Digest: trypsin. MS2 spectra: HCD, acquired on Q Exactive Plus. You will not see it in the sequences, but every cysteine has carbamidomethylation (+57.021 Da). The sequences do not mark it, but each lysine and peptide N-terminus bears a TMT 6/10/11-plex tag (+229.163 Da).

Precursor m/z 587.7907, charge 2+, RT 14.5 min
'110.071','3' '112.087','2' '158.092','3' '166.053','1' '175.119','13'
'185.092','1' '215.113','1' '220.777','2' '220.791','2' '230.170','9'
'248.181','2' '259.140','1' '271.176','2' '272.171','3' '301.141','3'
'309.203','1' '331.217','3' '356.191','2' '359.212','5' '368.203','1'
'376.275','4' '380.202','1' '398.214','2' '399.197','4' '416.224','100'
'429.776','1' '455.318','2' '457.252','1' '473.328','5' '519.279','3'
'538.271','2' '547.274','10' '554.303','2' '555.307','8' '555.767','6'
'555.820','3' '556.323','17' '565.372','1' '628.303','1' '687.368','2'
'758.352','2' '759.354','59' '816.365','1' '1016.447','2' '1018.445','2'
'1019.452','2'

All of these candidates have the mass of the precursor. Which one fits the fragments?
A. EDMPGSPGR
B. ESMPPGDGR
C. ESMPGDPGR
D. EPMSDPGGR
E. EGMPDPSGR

E
Matched b and y ions by option: 5 for A, 3 for B, 3 for C, 3 for D and 7 for E.

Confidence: 0.85
Peak annotations: 112.087 is immonium R-17, 158.092 is y1-17, 175.119 is y1, 185.092 is int(PS), 215.113 is y2-17, 230.170 is whole tag, 331.217 is a1, 359.212 is b1, 398.214 is y4-18, 399.197 is y4-17, 416.224 is y4, 519.279 is a3, 547.274 is b3, 628.303 is y6, 759.354 is b5, 816.365 is y8